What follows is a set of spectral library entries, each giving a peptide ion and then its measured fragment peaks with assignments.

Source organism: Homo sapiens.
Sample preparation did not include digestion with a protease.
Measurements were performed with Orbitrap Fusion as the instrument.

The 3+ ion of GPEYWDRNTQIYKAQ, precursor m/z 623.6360
793.390 / 100 y12^2
173.471 / 92
127.086 / 79 a2
284.124 / 68 b3
129.102 / 66
155.081 / 61 b2
711.861 / 48 y11^2
1077.511 / 40
638.828 / 37
1240.566 / 34
509.272 / 31 y4
346.208 / 29 y3
748.412 / 29
1790.758 / 27
848.909 / 24 y13-H2O^2
784.876 / 24 y12-NH3^2
292.165 / 24 YK internal
218.114 / 23 y2
858.416 / 20
629.821 / 19
136.076 / 15 Imm-Y
238.476 / 13
193.158 / 12
159.091 / 11 Imm-W
135.613 / 11
163.795 / 10
182.378 / 10
147.077 / 10 y1
126.769 / 10
178.364 / 10
160.020 / 10
124.204 / 9
144.830 / 8
105.098 / 8
115.835 / 8
122.119 / 7
Confidence: 99%